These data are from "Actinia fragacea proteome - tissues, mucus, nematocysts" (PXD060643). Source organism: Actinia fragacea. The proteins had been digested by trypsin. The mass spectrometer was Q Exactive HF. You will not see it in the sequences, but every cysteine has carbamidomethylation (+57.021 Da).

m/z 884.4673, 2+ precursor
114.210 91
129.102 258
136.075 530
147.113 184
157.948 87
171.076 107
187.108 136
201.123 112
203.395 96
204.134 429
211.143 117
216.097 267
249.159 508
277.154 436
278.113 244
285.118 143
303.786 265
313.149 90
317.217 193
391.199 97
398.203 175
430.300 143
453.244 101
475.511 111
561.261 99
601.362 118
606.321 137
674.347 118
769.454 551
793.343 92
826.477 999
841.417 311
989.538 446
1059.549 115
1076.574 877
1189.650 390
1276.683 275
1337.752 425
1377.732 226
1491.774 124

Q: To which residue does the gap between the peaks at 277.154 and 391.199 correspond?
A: With a residue mass of 114.043, asparagine (N) matches the gap of 114.045.

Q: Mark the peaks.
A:
ion	m/z
y(1)+ +K	147.113
y(2)+ +G	204.134
y(3)+ +L	317.217
y(4)+ +L	430.300
y(6)+ +GN	601.362
y(8)+ +PA	769.454
y(9)+ +G	826.477
y(10)+ +Y	989.538
y(11)+ +S	1076.574
y(12)+ +L	1189.650
y(13)+ +S	1276.683
y(14)+ +T	1377.732
y(15)+ +N	1491.774
b(2)+ +LY	277.154
b(3)+ +N	391.199
y(1)-H2O+	129.102
y(2)-NH3+	187.108
y(11)-NH3+	1059.549
b(5)-H2O+	561.261
b(6)-H2O+	674.347
a(2)+	249.159
internal SL	201.123
internal NT	216.097
internal YN	278.113
internal PAGNL	453.244
Imm-Y	136.075

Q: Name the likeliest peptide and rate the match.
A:
  LYNTSLSYGPAGNLLGK	99%

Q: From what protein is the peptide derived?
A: omega-amidase (LOC116303777, A0A6P8ISN6, Actinia tenebrosa), residues 96 to 112.

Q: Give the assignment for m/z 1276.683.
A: You are looking at y(13)+ at m/z 1276.683, which corresponds to the last 13 residues (SLSYGPAGNLLGK), charge 1+.

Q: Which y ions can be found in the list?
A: y1, y2, y3, y4, y6, y8, y9, y10, y11, y12, y13, y14 and y15.

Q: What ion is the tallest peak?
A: The ion observed at m/z 826.477 is y(9)+. It represents the last 9 residues (GPAGNLLGK), charge 1+.